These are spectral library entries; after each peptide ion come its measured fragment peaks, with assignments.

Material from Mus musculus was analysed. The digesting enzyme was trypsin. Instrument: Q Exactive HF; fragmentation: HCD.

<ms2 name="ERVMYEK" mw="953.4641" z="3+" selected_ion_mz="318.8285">
<peak_mz>102.055 104.053 107.049 110.072 110.303 112.087 116.854 120.081 129.102 130.086 133.590 136.076 138.081 139.073 147.113 147.588 155.664 170.111 205.137 211.616 213.789 213.814 226.153 232.122 232.458 235.118 244.165 258.145 260.151 261.155 265.118 268.140 269.123 276.154 286.150 295.170 300.667 300.918 301.659 331.850 339.215 345.865 346.199 346.533 367.207 385.220 400.553 400.887 410.249 413.219 424.232 439.219 451.290 488.259 498.251 815.246</peak_mz>
<rel>88 300 40 490 38 64 34 45 633 420 273 999 36 37 649 62 37 69 68 65 138 77 35 46 146 45 288 281 43 58 74 214 64 48 190 39 245 75 35 197 136 89 155 158 275 192 86 158 42 43 39 232 82 52 66 37</rel>
<ann>"a(1)+" "imm. M" "" "" "" "imm. R-NH3" "" "" "y(1)-H2O+" "y(1)-NH3+" "" "imm. Y" "" "" "y(1)+" "" "" "" "" "" "" "" "" "" "" "" "" "y(2)-H2O+" "" "" "" "b(2)-H2O+" "b(2)-NH3+" "y(2)+" "b(2)+" "" "" "" "" "" "" "" "" "" "b(3)-H2O+" "b(3)+" "" "" "" "y(6)++" "" "y(3)+" "" "" "b(4)-H2O+" ""</ann>
</ms2>
Posterior probability: 99%

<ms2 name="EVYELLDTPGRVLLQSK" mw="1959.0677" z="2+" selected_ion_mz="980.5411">
<peak_mz>110.071 120.081 129.102 130.086 136.076 147.113 184.108 201.088 201.123 229.118 234.145 260.196 293.114 314.171 475.287 503.217 521.224 595.274 622.330 634.310 652.787 680.342 688.305 695.314 696.820 736.885 738.352 743.823 752.332 794.883 808.877 823.415 823.921 824.412 851.516 851.834 852.168 865.414 866.483 866.992 880.457 915.986 929.940 958.508 962.493 963.476 971.511 997.619 1071.598 1084.632 1098.667 1213.686 1242.642 1243.663 1244.650 1326.767 1357.686 1358.680 1359.682 1366.195 1439.844 1559.794 1598.867 1701.845</peak_mz>
<rel>122 172 328 201 324 393 103 199 186 196 222 339 172 126 117 120 264 103 119 198 244 141 358 120 153 101 205 126 740 117 304 104 215 131 358 404 251 108 112 131 228 107 174 107 195 197 999 341 133 135 335 558 101 225 371 597 144 347 532 111 243 128 102 108</rel>
<ann>"" "" "y(1)-H2O+" "y(1)-NH3+" "imm. Y" "y(1)+" "" "" "a(2)+" "b(2)+" "y(2)+" "" "" "" "y(4)+" "b(4)-H2O+" "b(4)+" "" "" "b(5)+" "" "" "" "" "" "" "" "" "" "" "" "" "" "" "" "" "" "" "y(15)++" "y(15)++ isotope" "" "" "" "" "" "b(8)+" "" "y(9)+" "" "" "y(10)+" "y(11)+" "" "" "" "y(12)+" "" "" "" "" "y(13)+" "" "b(14)+" ""</ann>
</ms2>
Posterior probability: 99%

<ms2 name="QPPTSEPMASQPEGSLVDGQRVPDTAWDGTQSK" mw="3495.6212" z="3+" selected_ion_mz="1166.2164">
<peak_mz>128.908 128.945 128.982 171.113 180.113 181.097 198.124 199.108 208.108 209.092 234.145 250.118 268.129 300.138 397.171 407.193 415.181 458.204 476.214 494.226 497.218 515.230 520.273 605.256 622.281 635.298 730.862 821.379 823.400 880.911 922.398 953.121 993.465 1059.021 1091.178 1091.512 1092.165 1123.531 1138.553 1154.215 1154.541 1160.213 1161.524 1163.068 1163.555 1172.072 1173.539 1205.550 1212.545 1227.595 1236.595 1243.590 1244.076 1279.614 1315.130 1380.649 1420.168 1429.172 1480.186 1493.687 1537.209 1627.759 1636.252 1645.793</peak_mz>
<rel>46 83 70 296 50 123 91 140 316 95 57 100 61 55 134 243 93 147 195 53 60 101 405 151 74 100 48 67 284 58 49 184 152 72 80 176 61 180 63 50 132 999 91 61 63 616 83 121 68 100 78 57 74 204 140 46 68 750 98 81 57 63 229 141</rel>
<ann>"" "" "" "PT-CO internal" "" "PT-H2O internal" "a(2)+" "PT internal" "b(2)-H2O+" "b(2)-NH3+" "y(2)+" "" "" "PMA internal" "" "b(4)-NH3+" "PTSE internal" "" "" "b(5)-NH3+" "" "PMASQ internal" "y(5)+" "" "b(6)-H2O+" "y(6)+" "y(13)++" "y(7)+" "y(15)++" "y(16)++" "b(9)-NH3+" "" "y(9)+" "y(20)++" "y(31)+++" "y(31)+++ isotope" "" "y(21)++" "" "" "" "parent-H2O+++" "" "y(22)-H2O++" "y(22)-NH3++" "y(22)++" "" "y(11)+" "" "y(23)-NH3++" "" "b(24)-H2O++" "b(24)-NH3++" "y(24)++" "y(25)++" "y(26)++" "y(27)-H2O++" "y(27)++" "b(28)-H2O++" "y(28)++" "y(29)++" "" "y(31)++" "y(15)+"</ann>
</ms2>
Posterior probability: 99%

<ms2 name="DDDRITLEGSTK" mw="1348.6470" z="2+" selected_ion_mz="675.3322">
<peak_mz>101.071 102.055 110.071 120.081 129.102 130.086 136.075 147.113 187.071 230.148 235.107 244.164 248.161 258.145 276.154 294.181 335.191 347.193 392.213 502.791 521.254 551.297 560.304 582.821 617.817 647.355 653.318 657.322 657.816 666.326 669.655 669.986 673.303 679.321 716.313 722.841 727.344 735.381 775.872 790.379 804.374 825.897 829.411 839.897 848.462 861.415 875.415 925.938 930.443 936.518 939.935 947.934 948.432 958.450 959.434 1015.477 1029.521 1057.525 1074.502 1084.479 1102.499 1176.563 1203.552 1204.581</peak_mz>
<rel>84 123 107 91 596 477 107 724 81 67 62 78 236 135 66 149 40 67 232 274 75 82 999 89 217 125 88 106 100 397 147 92 89 68 79 195 62 85 84 73 247 144 125 354 77 195 335 169 85 90 458 61 99 354 106 170 74 167 67 79 195 74 155 207</rel>
<ann>"" "imm. E" "" "" "y(1)-H2O+" "y(1)-NH3+" "" "y(1)+" "EG internal" "y(2)-H2O+" "" "" "y(2)+" "" "" "" "y(3)+" "" "y(4)+" "y(9)++" "y(5)+" "y(10)-H2O++" "y(10)++" "" "y(11)++" "" "" "" "" "parent-H2O++" "" "" "" "" "b(6)+" "" "" "y(7)+" "" "" "" "" "b(7)+" "" "y(8)+" "" "" "" "" "" "" "" "" "b(8)+" "" "b(9)+" "" "" "a(10)+" "b(10)-H2O+" "b(10)+" "" "b(11)+" ""</ann>
</ms2>
Posterior probability: 99%